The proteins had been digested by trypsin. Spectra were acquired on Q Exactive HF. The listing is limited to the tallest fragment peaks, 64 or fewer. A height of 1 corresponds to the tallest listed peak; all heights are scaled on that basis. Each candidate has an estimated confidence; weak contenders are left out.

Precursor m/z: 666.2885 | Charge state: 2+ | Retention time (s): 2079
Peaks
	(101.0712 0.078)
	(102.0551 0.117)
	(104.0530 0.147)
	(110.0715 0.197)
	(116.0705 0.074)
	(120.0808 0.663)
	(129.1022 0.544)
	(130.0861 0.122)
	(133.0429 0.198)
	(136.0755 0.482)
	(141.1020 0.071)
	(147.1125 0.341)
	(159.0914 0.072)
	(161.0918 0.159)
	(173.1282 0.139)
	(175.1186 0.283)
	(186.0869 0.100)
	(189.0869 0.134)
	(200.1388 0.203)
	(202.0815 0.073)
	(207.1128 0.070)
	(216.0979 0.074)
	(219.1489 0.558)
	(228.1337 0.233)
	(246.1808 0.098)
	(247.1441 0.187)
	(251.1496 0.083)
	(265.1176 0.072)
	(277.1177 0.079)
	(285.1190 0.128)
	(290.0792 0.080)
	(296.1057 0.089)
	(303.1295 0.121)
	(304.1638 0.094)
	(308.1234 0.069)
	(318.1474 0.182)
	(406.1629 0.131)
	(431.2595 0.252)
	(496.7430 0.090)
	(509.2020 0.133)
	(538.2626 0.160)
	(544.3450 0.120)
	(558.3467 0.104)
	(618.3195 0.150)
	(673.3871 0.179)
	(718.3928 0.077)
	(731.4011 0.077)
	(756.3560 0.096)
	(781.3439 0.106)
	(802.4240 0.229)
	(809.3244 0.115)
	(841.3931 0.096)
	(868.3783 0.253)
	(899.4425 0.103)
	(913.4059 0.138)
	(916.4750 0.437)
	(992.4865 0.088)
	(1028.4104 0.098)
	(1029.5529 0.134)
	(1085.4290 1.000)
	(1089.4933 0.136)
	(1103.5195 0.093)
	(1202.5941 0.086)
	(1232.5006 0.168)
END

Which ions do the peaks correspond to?
immonium E 102.06
immonium F 120.08
immonium C(cam) 133.04
y(1) 175.12
a(2) 219.15
b(2) 247.14
b(3) 304.16
y(4) 538.26
y(6) 781.34
y(7) 868.38
b(9) 1028.41
y(9) 1085.43
y(10) 1232.50

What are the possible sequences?
VFGC[Carbamidomethyl]SNESFER
ID confidence: 99%
Not ruled out: none
Another precursor seems to contribute: TSNLNEELGQVK, 2+, precursor 666.34. Ions: y(1) 147.11, b(2) 189.09, y(2) 246.18, b(3) 303.13, y(4) 431.26, y(5) 544.35, y(6) 673.39, y(7) 802.42, y(8) 916.48, y(9) 1029.55